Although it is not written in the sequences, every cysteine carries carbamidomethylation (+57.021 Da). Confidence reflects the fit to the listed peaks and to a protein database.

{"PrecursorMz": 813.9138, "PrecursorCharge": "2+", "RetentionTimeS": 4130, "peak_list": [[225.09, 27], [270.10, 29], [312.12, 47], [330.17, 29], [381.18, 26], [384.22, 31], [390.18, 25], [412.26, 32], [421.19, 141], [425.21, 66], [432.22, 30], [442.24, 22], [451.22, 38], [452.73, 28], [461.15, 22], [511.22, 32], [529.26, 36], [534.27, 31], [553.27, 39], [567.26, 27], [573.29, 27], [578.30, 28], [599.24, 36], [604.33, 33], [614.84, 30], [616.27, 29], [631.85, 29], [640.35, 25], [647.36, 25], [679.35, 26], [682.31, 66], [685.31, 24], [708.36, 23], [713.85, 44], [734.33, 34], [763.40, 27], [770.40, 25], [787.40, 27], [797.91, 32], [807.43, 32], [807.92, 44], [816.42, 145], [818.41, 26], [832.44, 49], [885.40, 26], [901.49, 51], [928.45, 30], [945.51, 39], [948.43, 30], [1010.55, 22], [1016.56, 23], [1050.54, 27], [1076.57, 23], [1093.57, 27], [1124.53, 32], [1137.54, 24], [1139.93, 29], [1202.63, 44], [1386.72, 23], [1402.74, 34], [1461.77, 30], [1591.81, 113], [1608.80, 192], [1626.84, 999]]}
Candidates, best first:
  SHSLQEIANLLNCK (99%)
Molecular formula: C68H115N21O23S; Monoisotopic mass: 1625.8195 Da; Mass error: -4.0 ppm; Explained intensity: 49%; Protein: UDP-3-O-[3-hydroxymyristoyl] glucosamine N-acyltransferase (SAMN05444388_11084, A0A1M5SPS5)
Annotated peaks:
- parent, 1626.84
- y3, 421.19
- b6, 682.31
- b4, 425.21
- y7, 832.44
- b3, 312.12
- y10, 1202.63
- y8, 945.51
- b5, 553.27
- y9-NH3^2, 529.26
- y12, 1402.74
- y4, 534.27
- b2, 225.09
- b10, 1093.57
- y5, 647.36
- y13^2, 770.40

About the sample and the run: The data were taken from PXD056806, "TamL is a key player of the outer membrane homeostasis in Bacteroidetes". Source species: Flavobacterium johnsoniae. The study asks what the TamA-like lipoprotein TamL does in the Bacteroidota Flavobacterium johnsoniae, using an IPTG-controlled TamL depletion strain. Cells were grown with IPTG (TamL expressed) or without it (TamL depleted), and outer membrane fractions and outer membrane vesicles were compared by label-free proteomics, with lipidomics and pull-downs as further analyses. Recorded for this sample: medium: CYE medium. Digested with trypsin. Which instrument? timsTOF Pro.